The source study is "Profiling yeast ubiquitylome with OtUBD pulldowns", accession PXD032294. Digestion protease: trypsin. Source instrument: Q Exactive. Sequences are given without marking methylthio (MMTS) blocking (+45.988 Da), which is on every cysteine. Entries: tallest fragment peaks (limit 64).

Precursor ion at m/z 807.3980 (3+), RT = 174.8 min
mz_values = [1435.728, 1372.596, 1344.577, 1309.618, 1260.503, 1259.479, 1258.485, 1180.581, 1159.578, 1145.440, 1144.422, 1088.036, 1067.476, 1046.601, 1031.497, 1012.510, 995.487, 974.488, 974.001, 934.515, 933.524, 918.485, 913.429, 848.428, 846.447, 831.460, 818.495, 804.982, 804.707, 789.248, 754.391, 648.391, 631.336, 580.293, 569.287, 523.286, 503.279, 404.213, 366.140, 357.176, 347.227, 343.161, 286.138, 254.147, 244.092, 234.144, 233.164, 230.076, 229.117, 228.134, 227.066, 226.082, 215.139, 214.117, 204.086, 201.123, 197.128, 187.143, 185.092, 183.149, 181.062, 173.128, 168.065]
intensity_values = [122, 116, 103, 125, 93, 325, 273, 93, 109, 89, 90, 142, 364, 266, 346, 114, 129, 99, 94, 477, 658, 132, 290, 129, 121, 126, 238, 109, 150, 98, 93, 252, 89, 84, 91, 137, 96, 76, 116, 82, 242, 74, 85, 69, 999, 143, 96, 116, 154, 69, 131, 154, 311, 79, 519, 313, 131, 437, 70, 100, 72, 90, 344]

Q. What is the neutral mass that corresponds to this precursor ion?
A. First m/z − 1.00728, then × 3: 2419.172 Da.

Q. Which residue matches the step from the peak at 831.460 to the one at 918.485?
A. A residue mass of 87.032, that of serine (S), matches the observed gap of 87.025.

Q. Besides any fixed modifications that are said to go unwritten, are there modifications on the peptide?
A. None to report.

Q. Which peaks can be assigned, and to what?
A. 201.12 y2-NH3, 214.12 b2, 404.21 y4, 503.28 y5, 631.34 y6, 754.39 y14 2+, 831.46 y8, 913.43 b9, 918.49 y9, 995.49 b10-NH3, 1012.51 b10, 1067.48 y10, 1180.58 y11, 1309.62 y12

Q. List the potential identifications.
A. VNAEALEDAVVEICSSLQVDAAK (98%)